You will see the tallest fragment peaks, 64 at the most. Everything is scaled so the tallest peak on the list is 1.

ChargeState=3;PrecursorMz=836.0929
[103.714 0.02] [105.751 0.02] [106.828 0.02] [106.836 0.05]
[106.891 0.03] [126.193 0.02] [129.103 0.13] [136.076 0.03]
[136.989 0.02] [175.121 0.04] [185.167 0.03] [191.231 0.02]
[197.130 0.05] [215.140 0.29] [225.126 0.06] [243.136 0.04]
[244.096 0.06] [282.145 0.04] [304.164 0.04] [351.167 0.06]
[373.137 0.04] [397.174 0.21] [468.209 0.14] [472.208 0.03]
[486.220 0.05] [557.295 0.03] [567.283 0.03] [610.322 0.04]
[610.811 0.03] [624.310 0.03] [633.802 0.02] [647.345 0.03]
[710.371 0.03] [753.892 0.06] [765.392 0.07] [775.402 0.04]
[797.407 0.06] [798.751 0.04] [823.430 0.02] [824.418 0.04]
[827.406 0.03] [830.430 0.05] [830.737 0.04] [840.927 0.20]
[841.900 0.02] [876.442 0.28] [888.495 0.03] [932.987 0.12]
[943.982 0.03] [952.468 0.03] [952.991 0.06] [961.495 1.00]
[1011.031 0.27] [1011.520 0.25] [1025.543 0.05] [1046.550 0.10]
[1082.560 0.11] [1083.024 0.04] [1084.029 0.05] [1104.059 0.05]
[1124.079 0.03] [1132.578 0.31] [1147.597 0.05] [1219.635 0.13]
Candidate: EIGDAVGLASSSTVHGHLQTLEER [very strong, 99%]
PTMs: none | Chemical formula: C105H172N32O39 | Error: +4.4 ppm | Intensity explained: 75% | Bond coverage: 19 of 23 | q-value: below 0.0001 | Neutral mass: 2505.257 Da | Order taken from the database: E1-I2, T13-V14, T20-E22
Marked peaks: 175.121 [y1], 215.140 [a2], 225.126 [b2-H2O], 243.136 [b2], 244.096 [GDA internal], 282.145 [b3-H2O], 304.164 [y2], 397.174 [b4-H2O], 468.209 [b5-H2O], 486.220 [b5], 567.283 [b6-H2O], 610.322 [y10++], 624.310 [b7-H2O], 647.345 [y5], 710.371 [y12++], 753.892 [y13++], 775.402 [y6], 797.407 [y14++], 830.430 [p-NH3+++], 840.927 [y15++], 876.442 [y16++], 888.495 [y7], 932.987 [y17++], 952.991 [y18-NH3++], 961.495 [y18++], 1011.031 [y19++], 1025.543 [y8], 1046.550 [y20++], 1082.560 [y9], 1104.059 [y21++], 1124.079 [y22-NH3++], 1132.578 [y22++], 1219.635 [y10]

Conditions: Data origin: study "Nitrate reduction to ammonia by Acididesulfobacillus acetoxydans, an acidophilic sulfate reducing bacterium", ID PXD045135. Taxon: Acididesulfobacillus acetoxydans. Experimental condition: strain: DSM 29876; material: cells; medium: anoxic basal medium with glycerol and yeast extract; time: mid-exponential phase; treatment: nitrate as electron acceptor (20 mM nitrate). The proteins were cleaved with trypsin. The spectra come from Orbitrap Exploris 480, and fragmentation was by HCD.